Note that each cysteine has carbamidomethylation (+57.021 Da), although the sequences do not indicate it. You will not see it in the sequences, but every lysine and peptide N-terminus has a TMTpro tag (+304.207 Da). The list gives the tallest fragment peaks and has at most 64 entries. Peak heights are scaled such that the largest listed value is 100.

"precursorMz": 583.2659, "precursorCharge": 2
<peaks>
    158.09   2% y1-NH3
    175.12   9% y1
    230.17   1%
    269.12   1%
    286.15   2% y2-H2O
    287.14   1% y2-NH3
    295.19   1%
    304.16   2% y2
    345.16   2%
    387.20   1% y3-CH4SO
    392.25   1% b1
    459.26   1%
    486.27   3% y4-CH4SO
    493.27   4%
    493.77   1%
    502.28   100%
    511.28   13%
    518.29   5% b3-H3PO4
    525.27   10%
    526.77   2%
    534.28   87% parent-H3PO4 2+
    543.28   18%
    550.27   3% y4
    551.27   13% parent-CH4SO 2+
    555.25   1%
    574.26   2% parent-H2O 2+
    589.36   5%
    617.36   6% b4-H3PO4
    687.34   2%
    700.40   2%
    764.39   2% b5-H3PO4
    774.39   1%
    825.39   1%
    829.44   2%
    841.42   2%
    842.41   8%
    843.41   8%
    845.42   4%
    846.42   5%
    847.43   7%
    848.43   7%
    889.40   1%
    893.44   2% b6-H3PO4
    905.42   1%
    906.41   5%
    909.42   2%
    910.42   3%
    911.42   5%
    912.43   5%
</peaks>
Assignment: SGS(ph)VM(ox)ER
How sure: high
Modifications: phosphorylation on S3 and oxidation on M5
Calculated mass: 1164.5171 Da
Precursor error: +0.1 ppm
Intensity explained: 38%
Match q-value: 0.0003
Precursor neutral mass: 1164.517 Da

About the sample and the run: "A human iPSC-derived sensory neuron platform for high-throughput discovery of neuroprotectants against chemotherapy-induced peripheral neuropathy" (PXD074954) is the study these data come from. Source species: Homo sapiens. Conditions of this sample: run type: fraction series; extract: Fe-NTA phosphopeptide enrichment; fraction: 7. Digested with trypsin. Spectra were recorded on Orbitrap Ascend using HCD fragmentation.